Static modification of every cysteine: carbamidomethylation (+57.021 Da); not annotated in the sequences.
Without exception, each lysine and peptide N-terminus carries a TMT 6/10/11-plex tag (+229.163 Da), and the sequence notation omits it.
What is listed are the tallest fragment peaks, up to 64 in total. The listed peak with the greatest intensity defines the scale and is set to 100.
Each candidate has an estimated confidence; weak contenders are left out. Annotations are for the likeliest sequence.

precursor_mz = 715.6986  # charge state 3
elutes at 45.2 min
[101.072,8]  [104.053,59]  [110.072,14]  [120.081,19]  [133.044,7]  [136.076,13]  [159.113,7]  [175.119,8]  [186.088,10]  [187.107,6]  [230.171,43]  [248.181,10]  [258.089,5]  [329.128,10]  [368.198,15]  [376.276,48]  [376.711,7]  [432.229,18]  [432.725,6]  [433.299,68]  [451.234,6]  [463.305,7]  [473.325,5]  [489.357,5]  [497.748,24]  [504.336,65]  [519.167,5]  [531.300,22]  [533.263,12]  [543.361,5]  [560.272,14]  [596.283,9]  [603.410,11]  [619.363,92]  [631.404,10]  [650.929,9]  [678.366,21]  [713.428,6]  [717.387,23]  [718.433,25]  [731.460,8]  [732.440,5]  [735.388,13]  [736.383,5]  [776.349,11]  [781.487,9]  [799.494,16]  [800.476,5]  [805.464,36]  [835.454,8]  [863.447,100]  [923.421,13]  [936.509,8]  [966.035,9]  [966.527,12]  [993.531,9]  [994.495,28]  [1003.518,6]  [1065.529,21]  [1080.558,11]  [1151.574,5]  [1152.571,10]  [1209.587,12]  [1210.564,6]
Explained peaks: 101.072: imm. Q, 104.053: imm. M, 120.081: imm. F, 159.113: int. SV-CO, 186.088: int. GQ, 187.107: int. SV, 230.171: tag ion, 376.276: y1+, 433.299: y2+, 504.336: y3+, 531.300: b3+, 619.363: y4+, 678.366: b4+, 717.387: b5-H2O+, 718.433: y5+, 735.388: b5+, 805.464: y6+, 835.454: a6+, 863.447: b6+, 936.509: y7+, 993.531: y8+, 994.495: b7+, 1065.529: b8+, 1080.558: y9+, 1152.571: b9+, 1209.587: b10+
Peptide matches:
1. VSDFGQMASGMSVDAGK	99%
Modified residues: only the fixed ones; Formula: C85[13C]8H151N21[15N]2O30S2; Theoretical neutral mass: 2144.0648 Da; Share of listed intensity explained: 69%; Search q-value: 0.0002; Residues whose order the peaks leave open: V1-D3

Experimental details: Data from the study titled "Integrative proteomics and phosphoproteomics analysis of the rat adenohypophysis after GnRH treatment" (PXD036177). The sample under study is from Rattus norvegicus. Experimental condition: material: adenohypophysis; multiplexed conditions: negative control and GnRH (gonadorelin) treated. The enzyme used for digestion was trypsin. The instrument was Q Exactive HF, and the fragmentation method was HCD.